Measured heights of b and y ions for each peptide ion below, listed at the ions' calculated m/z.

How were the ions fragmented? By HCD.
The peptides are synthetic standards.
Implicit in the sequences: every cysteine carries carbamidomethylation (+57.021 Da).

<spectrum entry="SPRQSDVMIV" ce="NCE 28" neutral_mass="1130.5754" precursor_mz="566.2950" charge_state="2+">
<ms2>
<ion peak_mz="118.086" I="3" label="y1"/>
<ion peak_mz="185.092" I="1" label="b2"/>
<ion peak_mz="231.170" I="15" label="y2"/>
<ion peak_mz="336.159" I="2" label="b6 2+"/>
<ion peak_mz="362.211" I="1" label="y3"/>
<ion peak_mz="385.693" I="9" label="b7 2+"/>
<ion peak_mz="451.213" I="9" label="b8 2+"/>
<ion peak_mz="507.755" I="2" label="b9 2+"/>
<ion peak_mz="556.284" I="1" label="b5"/>
<ion peak_mz="671.311" I="11" label="b6"/>
<ion peak_mz="770.379" I="40" label="b7"/>
<ion peak_mz="901.420" I="100" label="b8"/>
<ion peak_mz="1014.504" I="8" label="b9"/>
</ms2>
</spectrum>

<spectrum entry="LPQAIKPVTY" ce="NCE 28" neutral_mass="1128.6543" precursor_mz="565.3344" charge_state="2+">
<ms2>
<ion peak_mz="182.081" I="10" label="y1"/>
<ion peak_mz="211.144" I="8" label="b2"/>
<ion peak_mz="283.129" I="16" label="y2"/>
<ion peak_mz="339.203" I="4" label="b3"/>
<ion peak_mz="360.718" I="1" label="y6 2+"/>
<ion peak_mz="374.739" I="1" label="b7 2+"/>
<ion peak_mz="382.197" I="1" label="y3"/>
<ion peak_mz="410.240" I="9" label="b4"/>
<ion peak_mz="424.274" I="1" label="b8 2+"/>
<ion peak_mz="460.266" I="3" label="y8 2+"/>
<ion peak_mz="474.797" I="4" label="b9 2+"/>
<ion peak_mz="479.250" I="9" label="y4"/>
<ion peak_mz="508.792" I="100" label="y9 2+"/>
<ion peak_mz="523.324" I="7" label="b5"/>
<ion peak_mz="607.345" I="6" label="y5"/>
<ion peak_mz="651.419" I="2" label="b6"/>
<ion peak_mz="720.429" I="6" label="y6"/>
<ion peak_mz="748.472" I="1" label="b7"/>
<ion peak_mz="791.466" I="11" label="y7"/>
<ion peak_mz="847.540" I="5" label="b8"/>
<ion peak_mz="919.525" I="8" label="y8"/>
<ion peak_mz="948.588" I="3" label="b9"/>
<ion peak_mz="1016.578" I="2" label="y9"/>
</ms2>
</spectrum>

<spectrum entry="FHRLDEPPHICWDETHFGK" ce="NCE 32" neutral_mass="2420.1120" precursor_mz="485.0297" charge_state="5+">
<ms2>
<ion peak_mz="147.113" I="35" label="y1"/>
<ion peak_mz="204.134" I="40" label="y2"/>
<ion peak_mz="221.121" I="5" label="b3 2+"/>
<ion peak_mz="244.634" I="24" label="y4 2+"/>
<ion peak_mz="285.135" I="33" label="b2"/>
<ion peak_mz="295.158" I="30" label="y5 2+"/>
<ion peak_mz="335.177" I="44" label="b5 2+"/>
<ion peak_mz="351.203" I="65" label="y3"/>
<ion peak_mz="359.680" I="3" label="y6 2+"/>
<ion peak_mz="377.189" I="12" label="b9 3+"/>
<ion peak_mz="399.698" I="35" label="b6 2+"/>
<ion peak_mz="417.193" I="3" label="y7 2+"/>
<ion peak_mz="448.225" I="100" label="b7 2+"/>
<ion peak_mz="468.228" I="13" label="b11 3+"/>
<ion peak_mz="488.262" I="38" label="y4"/>
<ion peak_mz="496.751" I="29" label="b8 2+"/>
<ion peak_mz="510.233" I="9" label="y8 2+"/>
<ion peak_mz="530.254" I="6" label="b12 3+"/>
<ion peak_mz="541.917" I="7" label="y13 3+"/>
<ion peak_mz="565.281" I="51" label="b9 2+"/>
<ion peak_mz="568.596" I="14" label="b13 3+"/>
<ion peak_mz="589.309" I="21" label="y5"/>
<ion peak_mz="621.823" I="4" label="b10 2+"/>
<ion peak_mz="646.790" I="3" label="y10 2+"/>
<ion peak_mz="669.347" I="18" label="b5"/>
<ion peak_mz="701.838" I="15" label="b11 2+"/>
<ion peak_mz="715.320" I="9" label="y11 2+"/>
<ion peak_mz="718.352" I="18" label="y6"/>
<ion peak_mz="798.389" I="32" label="b6"/>
<ion peak_mz="833.379" I="26" label="y7"/>
<ion peak_mz="852.391" I="22" label="b13 2+"/>
<ion peak_mz="916.912" I="8" label="b14 2+"/>
<ion peak_mz="1019.458" I="17" label="y8"/>
<ion peak_mz="1179.489" I="8" label="y9"/>
</ms2>
</spectrum>

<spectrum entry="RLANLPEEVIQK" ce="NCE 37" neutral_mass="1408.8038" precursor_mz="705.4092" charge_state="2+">
<ms2>
<ion peak_mz="147.113" I="14" label="y1"/>
<ion peak_mz="270.192" I="1" label="b2"/>
<ion peak_mz="275.171" I="13" label="y2"/>
<ion peak_mz="333.208" I="5" label="b6 2+"/>
<ion peak_mz="341.230" I="2" label="b3"/>
<ion peak_mz="388.255" I="9" label="y3"/>
<ion peak_mz="397.730" I="3" label="b7 2+"/>
<ion peak_mz="455.272" I="8" label="b4"/>
<ion peak_mz="462.251" I="6" label="b8 2+"/>
<ion peak_mz="487.324" I="3" label="y4"/>
<ion peak_mz="511.785" I="1" label="b9 2+"/>
<ion peak_mz="568.357" I="43" label="b5"/>
<ion peak_mz="616.366" I="1" label="y5"/>
<ion peak_mz="665.409" I="1" label="b6"/>
<ion peak_mz="794.452" I="31" label="b7"/>
<ion peak_mz="842.462" I="2" label="y7"/>
<ion peak_mz="923.495" I="100" label="b8"/>
<ion peak_mz="955.546" I="1" label="y8"/>
<ion peak_mz="1022.563" I="46" label="b9"/>
<ion peak_mz="1135.647" I="19" label="b10"/>
<ion peak_mz="1263.706" I="5" label="b11"/>
</ms2>
</spectrum>

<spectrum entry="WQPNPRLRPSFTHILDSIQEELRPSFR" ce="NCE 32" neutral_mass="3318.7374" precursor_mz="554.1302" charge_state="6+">
<ms2>
<ion peak_mz="175.119" I="10" label="y1"/>
<ion peak_mz="253.640" I="1" label="y4 2+"/>
<ion peak_mz="315.145" I="18" label="b2"/>
<ion peak_mz="322.187" I="2" label="y2"/>
<ion peak_mz="331.690" I="1" label="y5 2+"/>
<ion peak_mz="388.232" I="26" label="y6 2+"/>
<ion peak_mz="390.201" I="1" label="b6 2+"/>
<ion peak_mz="425.567" I="1" label="y10 3+"/>
<ion peak_mz="452.754" I="13" label="y7 2+"/>
<ion peak_mz="506.272" I="16" label="y4"/>
<ion peak_mz="517.275" I="24" label="y8 2+"/>
<ion peak_mz="530.614" I="11" label="y13 3+"/>
<ion peak_mz="539.951" I="10" label="b13 3+"/>
<ion peak_mz="568.309" I="2" label="y14 3+"/>
<ion peak_mz="577.646" I="2" label="b14 3+"/>
<ion peak_mz="581.304" I="61" label="y9 2+"/>
<ion peak_mz="613.995" I="5" label="y15 3+"/>
<ion peak_mz="615.341" I="7" label="b15 3+"/>
<ion peak_mz="637.846" I="13" label="y10 2+"/>
<ion peak_mz="653.683" I="5" label="b16 3+"/>
<ion peak_mz="681.362" I="52" label="y11 2+"/>
<ion peak_mz="682.694" I="3" label="b17 3+"/>
<ion peak_mz="738.876" I="100" label="y12 2+"/>
<ion peak_mz="740.894" I="12" label="b12 2+"/>
<ion peak_mz="795.418" I="66" label="y13 2+"/>
<ion peak_mz="809.423" I="10" label="b13 2+"/>
<ion peak_mz="851.960" I="6" label="y14 2+"/>
</ms2>
</spectrum>

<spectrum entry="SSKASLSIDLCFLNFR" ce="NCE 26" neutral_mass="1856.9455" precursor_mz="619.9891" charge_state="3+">
<ms2>
<ion peak_mz="175.071" I="2" label="b2"/>
<ion peak_mz="175.119" I="4" label="y1"/>
<ion peak_mz="322.187" I="9" label="y2"/>
<ion peak_mz="374.203" I="4" label="b4"/>
<ion peak_mz="428.710" I="25" label="y6 2+"/>
<ion peak_mz="436.230" I="45" label="y3"/>
<ion peak_mz="445.235" I="27" label="b9 2+"/>
<ion peak_mz="485.252" I="14" label="y7 2+"/>
<ion peak_mz="501.777" I="4" label="b10 2+"/>
<ion peak_mz="549.314" I="58" label="y4"/>
<ion peak_mz="574.320" I="16" label="b6"/>
<ion peak_mz="661.352" I="22" label="b7"/>
<ion peak_mz="696.383" I="90" label="y5"/>
<ion peak_mz="774.436" I="12" label="b8"/>
<ion peak_mz="856.413" I="100" label="y6"/>
<ion peak_mz="889.463" I="73" label="b9"/>
<ion peak_mz="969.497" I="24" label="y7"/>
<ion peak_mz="1002.547" I="16" label="b10"/>
<ion peak_mz="1084.524" I="22" label="y8"/>
</ms2>
</spectrum>

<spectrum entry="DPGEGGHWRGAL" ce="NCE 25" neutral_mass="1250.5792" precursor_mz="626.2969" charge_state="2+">
<ms2>
<ion peak_mz="132.102" I="1" label="y1"/>
<ion peak_mz="203.139" I="1" label="y2"/>
<ion peak_mz="213.087" I="2" label="b2"/>
<ion peak_mz="260.160" I="1" label="y3"/>
<ion peak_mz="270.108" I="2" label="b3"/>
<ion peak_mz="370.204" I="1" label="y6 2+"/>
<ion peak_mz="398.714" I="1" label="y7 2+"/>
<ion peak_mz="399.151" I="4" label="b4"/>
<ion peak_mz="416.262" I="2" label="y4"/>
<ion peak_mz="427.225" I="2" label="y8 2+"/>
<ion peak_mz="456.173" I="1" label="b5"/>
<ion peak_mz="491.746" I="2" label="y9 2+"/>
<ion peak_mz="496.720" I="3" label="b9 2+"/>
<ion peak_mz="513.194" I="1" label="b6"/>
<ion peak_mz="520.257" I="11" label="y10 2+"/>
<ion peak_mz="525.231" I="1" label="b10 2+"/>
<ion peak_mz="560.750" I="9" label="b11 2+"/>
<ion peak_mz="568.783" I="100" label="y11 2+"/>
<ion peak_mz="602.341" I="5" label="y5"/>
<ion peak_mz="650.253" I="2" label="b7"/>
<ion peak_mz="739.400" I="2" label="y6"/>
<ion peak_mz="796.421" I="2" label="y7"/>
<ion peak_mz="836.332" I="1" label="b8"/>
<ion peak_mz="853.443" I="9" label="y8"/>
<ion peak_mz="982.485" I="2" label="y9"/>
<ion peak_mz="992.433" I="1" label="b9"/>
<ion peak_mz="1039.507" I="3" label="y10"/>
<ion peak_mz="1120.492" I="1" label="b11"/>
</ms2>
</spectrum>

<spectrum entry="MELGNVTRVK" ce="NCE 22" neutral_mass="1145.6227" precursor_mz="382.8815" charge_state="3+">
<ms2>
<ion peak_mz="147.113" I="3" label="y1"/>
<ion peak_mz="246.181" I="1" label="y2"/>
<ion peak_mz="252.169" I="1" label="y4 2+"/>
<ion peak_mz="261.090" I="21" label="b2"/>
<ion peak_mz="301.703" I="2" label="y5 2+"/>
<ion peak_mz="358.724" I="5" label="y6 2+"/>
<ion peak_mz="374.174" I="1" label="b3"/>
<ion peak_mz="387.235" I="24" label="y7 2+"/>
<ion peak_mz="402.282" I="2" label="y3"/>
<ion peak_mz="431.196" I="1" label="b4"/>
<ion peak_mz="443.777" I="100" label="y8 2+"/>
<ion peak_mz="451.232" I="1" label="b8 2+"/>
<ion peak_mz="503.330" I="17" label="y4"/>
<ion peak_mz="508.298" I="83" label="y9 2+"/>
<ion peak_mz="545.239" I="2" label="b5"/>
<ion peak_mz="602.398" I="5" label="y5"/>
<ion peak_mz="644.307" I="1" label="b6"/>
<ion peak_mz="716.441" I="3" label="y6"/>
<ion peak_mz="773.463" I="9" label="y7"/>
</ms2>
</spectrum>

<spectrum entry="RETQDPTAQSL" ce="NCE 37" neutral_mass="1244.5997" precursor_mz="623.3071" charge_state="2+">
<ms2>
<ion peak_mz="132.102" I="15" label="y1"/>
<ion peak_mz="219.134" I="24" label="y2"/>
<ion peak_mz="286.151" I="2" label="b2"/>
<ion peak_mz="315.646" I="3" label="b5 2+"/>
<ion peak_mz="347.193" I="3" label="y3"/>
<ion peak_mz="364.172" I="3" label="b6 2+"/>
<ion peak_mz="387.199" I="3" label="b3"/>
<ion peak_mz="414.696" I="5" label="b7 2+"/>
<ion peak_mz="450.215" I="2" label="b8 2+"/>
<ion peak_mz="514.244" I="1" label="b9 2+"/>
<ion peak_mz="515.257" I="11" label="b4"/>
<ion peak_mz="557.760" I="1" label="b10 2+"/>
<ion peak_mz="616.330" I="2" label="y6"/>
<ion peak_mz="630.284" I="100" label="b5"/>
<ion peak_mz="727.337" I="3" label="b6"/>
<ion peak_mz="828.385" I="22" label="b7"/>
<ion peak_mz="899.422" I="22" label="b8"/>
<ion peak_mz="1027.480" I="13" label="b9"/>
<ion peak_mz="1114.512" I="1" label="b10"/>
</ms2>
</spectrum>

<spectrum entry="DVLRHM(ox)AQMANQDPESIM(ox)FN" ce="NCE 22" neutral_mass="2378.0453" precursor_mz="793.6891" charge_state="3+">
<ms2>
<ion peak_mz="133.061" I="30" label="y1"/>
<ion peak_mz="280.129" I="42" label="y2"/>
<ion peak_mz="427.165" I="24" label="y3"/>
<ion peak_mz="585.281" I="10" label="b10 2+"/>
<ion peak_mz="621.347" I="22" label="b5"/>
<ion peak_mz="642.303" I="10" label="b11 2+"/>
<ion peak_mz="706.332" I="15" label="b12 2+"/>
<ion peak_mz="763.846" I="52" label="b13 2+"/>
<ion peak_mz="876.893" I="28" label="b15 2+"/>
<ion peak_mz="920.409" I="28" label="b16 2+"/>
<ion peak_mz="976.951" I="35" label="b17 2+"/>
<ion peak_mz="1050.469" I="100" label="b18 2+"/>
<ion peak_mz="1124.003" I="26" label="b19 2+"/>
</ms2>
</spectrum>

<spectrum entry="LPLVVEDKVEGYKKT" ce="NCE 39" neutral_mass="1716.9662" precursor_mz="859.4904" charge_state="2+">
<ms2>
<ion peak_mz="120.066" I="1" label="y1"/>
<ion peak_mz="211.144" I="100" label="b2"/>
<ion peak_mz="248.160" I="15" label="y2"/>
<ion peak_mz="324.228" I="26" label="b3"/>
<ion peak_mz="376.255" I="5" label="y3"/>
<ion peak_mz="423.297" I="12" label="b4"/>
<ion peak_mz="522.365" I="2" label="b5"/>
<ion peak_mz="539.319" I="2" label="y4"/>
<ion peak_mz="596.340" I="4" label="y5"/>
<ion peak_mz="725.383" I="3" label="y6"/>
<ion peak_mz="766.435" I="2" label="b7"/>
<ion peak_mz="824.451" I="3" label="y7"/>
<ion peak_mz="894.529" I="1" label="b8"/>
<ion peak_mz="952.546" I="4" label="y8"/>
<ion peak_mz="1067.573" I="3" label="y9"/>
<ion peak_mz="1196.616" I="5" label="y10"/>
<ion peak_mz="1295.684" I="6" label="y11"/>
<ion peak_mz="1394.753" I="2" label="y12"/>
</ms2>
</spectrum>